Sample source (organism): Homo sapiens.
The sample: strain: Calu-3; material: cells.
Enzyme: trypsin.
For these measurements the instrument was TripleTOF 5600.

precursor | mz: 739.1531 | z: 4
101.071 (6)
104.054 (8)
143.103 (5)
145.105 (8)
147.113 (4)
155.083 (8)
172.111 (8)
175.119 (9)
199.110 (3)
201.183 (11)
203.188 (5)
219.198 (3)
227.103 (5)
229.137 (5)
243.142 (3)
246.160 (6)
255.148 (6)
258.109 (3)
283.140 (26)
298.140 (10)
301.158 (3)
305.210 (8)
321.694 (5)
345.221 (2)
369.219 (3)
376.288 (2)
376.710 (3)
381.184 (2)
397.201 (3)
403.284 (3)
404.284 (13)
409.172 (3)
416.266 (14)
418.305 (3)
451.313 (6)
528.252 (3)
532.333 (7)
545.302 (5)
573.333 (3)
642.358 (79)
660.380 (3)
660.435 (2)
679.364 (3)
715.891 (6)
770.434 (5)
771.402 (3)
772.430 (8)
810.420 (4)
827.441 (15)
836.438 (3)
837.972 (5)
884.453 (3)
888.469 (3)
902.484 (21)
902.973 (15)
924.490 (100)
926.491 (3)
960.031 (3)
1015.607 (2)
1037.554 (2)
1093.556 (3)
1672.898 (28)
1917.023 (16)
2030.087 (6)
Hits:
- (+304.21)-VQQELSRPGMLEMLLPGQPEAVAR (confidence 0.99)
PTMs: an iTRAQ 8-plex tag on the N-terminus
Elemental formula: C121[13C]7H217N36[15N]O38S2
Calculated mass: 2952.5832 Da
Precursor error: +0.0 ppm
Bonds covered: 16 of 23
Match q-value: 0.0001
Protein match: Glutathione synthetase (GSS, P48637)
Residues: 307-330
Protein's organism: Homo sapiens
Measured neutral mass: 2952.583 Da
Annotated peaks: 175.119 [y1+ +R] | 246.160 [y2+ +A] | 345.221 [y3+ +V] | 416.266 [y4+ +A] | 545.302 [y5+ +E] | 642.358 [y6+ +P] | 827.441 [y8+ +GQ] | 924.490 [y9+ +P] | 1037.554 [y10+ +L] | 404.284 [b1+ +(+304.21)-V] | 532.333 [b2+ +Q] | 573.333 [b7++] | 715.891 [b10++ +PGM] | 772.430 [b11++ +L] | 1672.898 [b12+ +E] | 902.484 [b13++ +M] | 1917.023 [b14+ +L] | 2030.087 [b15+ +L] | 376.710 [y7-H2O++] | 810.420 [y8-NH3+] | 376.288 [a1+] | 155.083 [int. PG] | 227.103 [int. PE] | 258.109 [int. QE] | 283.140 [int. PGQ] | 298.140 [int. PEA] | 528.252 [int. PGMLE] | 101.071 [imm. Q] | 104.054 [imm. M] | 305.210 [cleaved tag]